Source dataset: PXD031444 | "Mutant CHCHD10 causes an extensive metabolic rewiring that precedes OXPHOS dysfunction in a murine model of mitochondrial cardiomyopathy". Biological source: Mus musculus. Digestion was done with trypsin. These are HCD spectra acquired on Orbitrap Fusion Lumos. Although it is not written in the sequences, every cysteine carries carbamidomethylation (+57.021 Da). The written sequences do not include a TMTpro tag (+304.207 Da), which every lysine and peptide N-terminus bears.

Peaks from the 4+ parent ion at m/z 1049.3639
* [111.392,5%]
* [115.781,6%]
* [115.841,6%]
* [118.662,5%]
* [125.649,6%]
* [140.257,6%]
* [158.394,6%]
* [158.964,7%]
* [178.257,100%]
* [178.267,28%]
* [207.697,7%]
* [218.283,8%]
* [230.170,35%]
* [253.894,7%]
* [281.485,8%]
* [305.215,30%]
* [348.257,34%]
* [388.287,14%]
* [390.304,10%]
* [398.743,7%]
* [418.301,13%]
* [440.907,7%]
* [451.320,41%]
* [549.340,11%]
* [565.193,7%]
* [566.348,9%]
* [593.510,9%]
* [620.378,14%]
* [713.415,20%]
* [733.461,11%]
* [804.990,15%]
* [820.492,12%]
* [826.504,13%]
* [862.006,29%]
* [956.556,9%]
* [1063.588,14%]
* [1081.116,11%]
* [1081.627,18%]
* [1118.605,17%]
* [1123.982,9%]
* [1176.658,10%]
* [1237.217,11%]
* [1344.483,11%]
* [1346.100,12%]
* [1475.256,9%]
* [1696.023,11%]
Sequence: LMALSNEIKNPTIPLKSELAYEIFDK [99%]
Modifications: only the fixed ones
Theoretical neutral mass: 4193.4168 Da
Precursor error: +2.3 ppm
Backbone bonds with an ion: 15 of 25
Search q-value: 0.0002
From protein: Myomesin 2 (Myom2, Q14BI5)
Precursor neutral mass: 4193.426 Da
Order taken from the database: N6-E7, P11-I13, P14-A20, Y21-E22
What each peak is: 305.215 = cleaved tag; 390.304 = a1; 418.301 = b1; 451.320 = y1; 549.340 = b2; 566.348 = y2; 620.378 = b3; 713.415 = y3; 733.461 = b4; 804.990 = b9 2+; 820.492 = b5; 826.504 = y4; 862.006 = b10 2+; 1063.588 = b7; 1081.116 = y13 2+; 1081.627 = y13 2+ M+1; 1118.605 = y6; 1176.658 = b8